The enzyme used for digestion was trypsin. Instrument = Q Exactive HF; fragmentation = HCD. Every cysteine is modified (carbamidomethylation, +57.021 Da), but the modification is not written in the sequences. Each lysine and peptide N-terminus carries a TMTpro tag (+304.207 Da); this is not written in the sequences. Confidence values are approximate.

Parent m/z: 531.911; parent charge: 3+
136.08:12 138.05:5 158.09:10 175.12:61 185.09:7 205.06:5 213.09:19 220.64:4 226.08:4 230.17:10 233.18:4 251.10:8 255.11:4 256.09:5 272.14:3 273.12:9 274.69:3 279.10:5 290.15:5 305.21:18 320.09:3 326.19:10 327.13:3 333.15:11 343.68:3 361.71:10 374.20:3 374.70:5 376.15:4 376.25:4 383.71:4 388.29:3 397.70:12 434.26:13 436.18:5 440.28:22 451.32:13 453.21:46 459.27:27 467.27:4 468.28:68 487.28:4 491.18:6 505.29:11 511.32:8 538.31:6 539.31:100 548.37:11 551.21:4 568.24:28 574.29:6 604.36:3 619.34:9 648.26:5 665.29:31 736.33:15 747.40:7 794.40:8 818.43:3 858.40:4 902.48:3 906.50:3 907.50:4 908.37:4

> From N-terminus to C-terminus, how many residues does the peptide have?
The peptide is 11 residues long.

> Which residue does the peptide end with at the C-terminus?
R, arginine.

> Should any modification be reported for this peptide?
Yes, the following: oxidation on M3.

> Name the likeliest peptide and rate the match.
YAM[Oxidation]GDAPDYDR (secure, 98%)

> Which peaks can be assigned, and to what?
136.08 -> Imm-Y, 158.09 -> y1-NH3, 175.12 -> y1, 185.09 -> internal-PD-CO, 205.06 -> internal-M[Oxidation]G, 213.09 -> internal-PD, 251.10 -> internal-DY-CO, 272.14 -> y2-H2O, 273.12 -> y2-NH3, 279.10 -> internal-DY, 290.15 -> y2, 305.21 -> tag ion, 320.09 -> internal-M[Oxidation]GD, 333.15 -> y5 2+, 376.15 -> internal-PDY, 436.18 -> y3-NH3, 440.28 -> a1, 453.21 -> y3, 468.28 -> b1, 491.18 -> internal-PDYD, 511.32 -> a2, 539.31 -> b2, 551.21 -> y4-NH3, 568.24 -> y4, 648.26 -> y5-NH3, 665.29 -> y5, 736.33 -> y6, 794.40 -> b5-CH4SO, 858.40 -> b5, 908.37 -> y8